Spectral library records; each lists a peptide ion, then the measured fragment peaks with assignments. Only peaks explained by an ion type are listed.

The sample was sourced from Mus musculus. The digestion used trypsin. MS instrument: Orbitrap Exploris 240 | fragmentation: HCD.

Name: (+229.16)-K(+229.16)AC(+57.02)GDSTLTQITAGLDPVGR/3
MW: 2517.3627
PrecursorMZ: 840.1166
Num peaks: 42
158.090 23 y1-NH3
169.131 64 internal PV-CO
175.116 78 y1
197.125 67 internal PV
215.110 23 y2-NH3
230.110 73 internal TQ
230.166 87 tag ion
294.212 22 b1++
343.192 25 internal LTQ
410.245 47 y4-H2O
411.229 67 y4-NH3
428.255 999 y4
495.768 406 b5++
539.284 173 b6++
543.279 32 y5
580.802 124 b7-H2O++
587.419 58 b1
589.807 318 b7++
637.344 31 b8-H2O++
646.348 208 b8++
658.454 24 b2
687.865 197 b9-H2O++
696.870 143 b9++
713.381 98 y7
751.893 73 b10-H2O++
760.898 150 b10++
784.418 125 y8
858.959 27 b12-H2O++
885.464 285 y9
990.527 96 b5
998.547 134 y10
1077.559 40 b6
1109.580 39 y11-NH3
1126.606 78 y11
1150.609 58 a7
1160.597 25 b7-H2O
1178.605 71 b7
1227.648 125 y12
1291.687 47 b8
1374.724 28 b9-H2O
1392.735 28 b9
1528.815 26 y15
Assignment confidence: near certain